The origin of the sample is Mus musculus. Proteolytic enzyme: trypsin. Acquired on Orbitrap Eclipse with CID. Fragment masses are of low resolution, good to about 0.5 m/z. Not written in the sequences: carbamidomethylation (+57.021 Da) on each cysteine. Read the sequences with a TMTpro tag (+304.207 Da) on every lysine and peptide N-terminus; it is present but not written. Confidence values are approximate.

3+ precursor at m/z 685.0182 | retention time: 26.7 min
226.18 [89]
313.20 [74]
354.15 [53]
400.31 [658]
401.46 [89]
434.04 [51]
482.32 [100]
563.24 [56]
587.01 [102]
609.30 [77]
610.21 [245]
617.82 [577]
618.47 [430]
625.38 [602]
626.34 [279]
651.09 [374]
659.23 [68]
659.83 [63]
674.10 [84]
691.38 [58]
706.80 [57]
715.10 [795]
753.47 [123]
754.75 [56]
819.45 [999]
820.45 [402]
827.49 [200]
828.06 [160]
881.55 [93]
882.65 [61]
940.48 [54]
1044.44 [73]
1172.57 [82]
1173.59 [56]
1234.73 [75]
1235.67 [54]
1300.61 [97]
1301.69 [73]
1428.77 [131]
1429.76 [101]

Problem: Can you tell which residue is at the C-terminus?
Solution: Residue: arginine (R).

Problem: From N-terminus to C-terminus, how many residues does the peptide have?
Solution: 14 residues long.

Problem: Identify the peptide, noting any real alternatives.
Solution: EEQQPQQQQPQPQR
How sure: very high

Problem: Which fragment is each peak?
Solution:
ion	m/z
y3+ +PQR	400.31
y5+ +PQ	625.38
y5++	313.20
y6+ +Q	753.47
y7+ +Q	881.55
y10+ +PQQ	1234.73
y10++	617.82
b2+ +EE	563.24
b3+ +Q	691.38
b4+ +Q	819.45
b6+ +PQ	1044.44
b7+ +Q	1172.57
b7++	587.01
b8+ +Q	1300.61
b8++	651.09
b9+ +Q	1428.77
b9++	715.10
b11++ +PQ	827.49
y3+ isotope	401.46
y5+ isotope	626.34
b4+ isotope	820.45
y7+ isotope	882.65
b7+ isotope	1173.59
y10+ isotope	1235.67
b8+ isotope	1301.69
b9+ isotope	1429.76

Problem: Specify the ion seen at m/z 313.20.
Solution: The peak at m/z 313.20 belongs to y5++, i.e. the last 5 residues (PQPQR), charge 2+.

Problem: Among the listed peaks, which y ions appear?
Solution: y3, y5, y6, y7 and y10.

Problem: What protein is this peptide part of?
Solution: Double-strand-break repair protein rad21 homolog (Rad21, Q61550), residues 428 to 441.

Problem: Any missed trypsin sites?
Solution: Missed sites: 0.